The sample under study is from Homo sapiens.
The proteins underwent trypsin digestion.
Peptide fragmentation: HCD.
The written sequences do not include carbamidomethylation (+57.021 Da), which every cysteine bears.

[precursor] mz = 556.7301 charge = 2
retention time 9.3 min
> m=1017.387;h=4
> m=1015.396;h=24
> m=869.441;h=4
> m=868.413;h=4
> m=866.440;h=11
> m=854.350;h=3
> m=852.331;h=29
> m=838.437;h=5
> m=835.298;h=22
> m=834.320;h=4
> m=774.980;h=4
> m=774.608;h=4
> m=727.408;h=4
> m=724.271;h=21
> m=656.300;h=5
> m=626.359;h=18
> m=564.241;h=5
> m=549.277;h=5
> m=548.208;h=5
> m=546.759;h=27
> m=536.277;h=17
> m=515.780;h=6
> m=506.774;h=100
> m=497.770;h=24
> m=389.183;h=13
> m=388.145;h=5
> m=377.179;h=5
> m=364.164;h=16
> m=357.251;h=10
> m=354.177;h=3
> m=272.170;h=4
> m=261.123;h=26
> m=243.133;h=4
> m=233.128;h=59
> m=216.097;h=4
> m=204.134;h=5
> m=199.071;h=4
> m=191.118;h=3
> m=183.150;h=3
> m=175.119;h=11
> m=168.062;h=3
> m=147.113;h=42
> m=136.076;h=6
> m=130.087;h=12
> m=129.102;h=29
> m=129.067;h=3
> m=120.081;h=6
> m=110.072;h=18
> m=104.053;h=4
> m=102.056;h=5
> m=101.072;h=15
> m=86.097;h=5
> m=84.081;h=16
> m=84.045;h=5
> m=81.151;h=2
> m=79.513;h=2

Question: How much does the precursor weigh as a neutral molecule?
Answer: From (m/z − 1.00728) × 2 we get 1111.446 Da.

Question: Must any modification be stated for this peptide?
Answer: No reportable modification.

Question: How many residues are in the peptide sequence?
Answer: Residues: 9.

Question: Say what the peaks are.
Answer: 84.045 -> imm. E-18, 84.081 -> imm. K-17, 101.072 -> imm. Q, 102.056 -> imm. E, 129.102 -> y1-18, 130.087 -> y1-17, 136.076 -> imm. Y, 147.113 -> y1, 204.134 -> y2, 233.128 -> a2, 261.123 -> b2, 364.164 -> y3, 389.183 -> b3, 564.241 -> y5, 724.271 -> y6, 834.320 -> y7-18, 835.298 -> y7-17, 852.331 -> y7, 1015.396 -> y8

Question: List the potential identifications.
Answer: PYQCAECGK
Match confidence: 99%

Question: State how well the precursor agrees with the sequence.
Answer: The error is +2.7 ppm, given a calculated m/z of 556.7286.

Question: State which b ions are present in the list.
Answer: b2 and b3.

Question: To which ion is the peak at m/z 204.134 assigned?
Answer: m/z 204.134, ion y2, the last 2 residues (GK), charge 1+.